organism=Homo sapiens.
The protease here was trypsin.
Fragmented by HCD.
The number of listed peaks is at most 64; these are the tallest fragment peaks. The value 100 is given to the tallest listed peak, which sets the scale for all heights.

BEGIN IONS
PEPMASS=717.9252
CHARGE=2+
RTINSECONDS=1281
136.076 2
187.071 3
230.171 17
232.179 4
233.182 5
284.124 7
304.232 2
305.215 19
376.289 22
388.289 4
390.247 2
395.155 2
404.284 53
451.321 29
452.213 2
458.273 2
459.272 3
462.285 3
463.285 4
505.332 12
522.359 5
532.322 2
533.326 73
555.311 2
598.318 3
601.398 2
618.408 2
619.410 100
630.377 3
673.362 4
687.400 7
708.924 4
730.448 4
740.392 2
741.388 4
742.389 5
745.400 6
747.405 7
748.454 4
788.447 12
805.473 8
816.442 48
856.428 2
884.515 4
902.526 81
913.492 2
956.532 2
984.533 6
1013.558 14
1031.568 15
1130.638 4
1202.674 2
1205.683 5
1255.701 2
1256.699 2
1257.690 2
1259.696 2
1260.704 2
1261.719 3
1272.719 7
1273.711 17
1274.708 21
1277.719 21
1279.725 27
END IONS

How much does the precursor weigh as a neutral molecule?
That works out to 1433.836 Da: (m/z − 1.00728) × 2.

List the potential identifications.
  (tmtpro)-VEPGEPAK(tmtpro): 99%

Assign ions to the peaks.
int GE at 187.07; int EPG at 284.12; tag ion at 305.22; a1 at 376.29; b1 at 404.28; y1 at 451.32; int PGEPA at 452.21; a2 at 505.33; y2 at 522.36; b2 at 533.33; y3-H2O at 601.40; y3 at 619.41; b3 at 630.38; b4 at 687.40; p-H2O²⁺ at 708.92; y4-H2O at 730.45; y4 at 748.45; y5-NH3 at 788.45; y5 at 805.47; b5 at 816.44; y6-H2O at 884.52; y6 at 902.53; b6 at 913.49; a7 at 956.53; b7 at 984.53; y7-H2O at 1013.56; y7 at 1031.57

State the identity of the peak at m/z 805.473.
The m/z 805.473 peak is y5, meaning the last 5 residues (GEPAK), charge 1+.

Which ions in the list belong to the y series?
y1, y2, y3, y4, y5, y6 and y7.

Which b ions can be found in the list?
b1, b2, b3, b4, b5, b6 and b7.